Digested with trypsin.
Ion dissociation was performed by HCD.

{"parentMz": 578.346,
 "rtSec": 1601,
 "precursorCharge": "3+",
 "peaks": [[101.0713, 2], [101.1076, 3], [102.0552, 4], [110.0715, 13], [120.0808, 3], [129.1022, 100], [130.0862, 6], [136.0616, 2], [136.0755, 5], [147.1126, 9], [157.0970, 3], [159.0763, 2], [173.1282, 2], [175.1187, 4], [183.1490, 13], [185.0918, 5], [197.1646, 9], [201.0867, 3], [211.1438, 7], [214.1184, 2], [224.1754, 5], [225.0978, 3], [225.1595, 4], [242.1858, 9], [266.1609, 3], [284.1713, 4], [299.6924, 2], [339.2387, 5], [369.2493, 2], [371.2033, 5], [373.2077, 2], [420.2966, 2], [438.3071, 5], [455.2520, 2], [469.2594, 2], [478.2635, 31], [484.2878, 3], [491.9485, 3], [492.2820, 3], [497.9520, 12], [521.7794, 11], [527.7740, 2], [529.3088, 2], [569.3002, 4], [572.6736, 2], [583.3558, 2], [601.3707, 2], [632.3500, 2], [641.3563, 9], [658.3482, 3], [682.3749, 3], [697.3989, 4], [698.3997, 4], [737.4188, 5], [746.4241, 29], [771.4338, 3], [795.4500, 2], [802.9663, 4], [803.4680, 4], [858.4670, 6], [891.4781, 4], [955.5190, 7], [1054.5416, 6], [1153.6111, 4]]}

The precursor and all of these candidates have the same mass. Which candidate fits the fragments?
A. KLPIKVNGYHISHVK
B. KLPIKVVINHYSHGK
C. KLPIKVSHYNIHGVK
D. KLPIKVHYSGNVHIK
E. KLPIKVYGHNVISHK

Answer: E
The number of matched b and y ions is 10 for A, 9 for B, 9 for C, 10 for D and 15 for E.

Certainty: 0.99
Annotation: a1 = 101.1076, immonium H = 110.0715, y1-H2O = 129.1022, y1-NH3 = 130.0862, immonium Y = 136.0755, y1 = 147.1126, b2-H2O = 224.1754, b2-NH3 = 225.1595, b2 = 242.1858, y2-H2O = 266.1609, y2 = 284.1713, b3 = 339.2387, y3 = 371.2033, int PIKV = 438.3071, y4 = 484.2878, y13^3 = 497.9520, y9^2 = 527.7740, prec-NH3^3 = 572.6736, y5 = 583.3558, int PIKVY = 601.3707, y11-H2O^2 = 632.3500, y11^2 = 641.3563, y6 = 697.3989, y13-H2O^2 = 737.4188, y13^2 = 746.4241, y14^2 = 802.9663, y14^2 isotope = 803.4680, y8 = 891.4781, y9 = 1054.5416, y10 = 1153.6111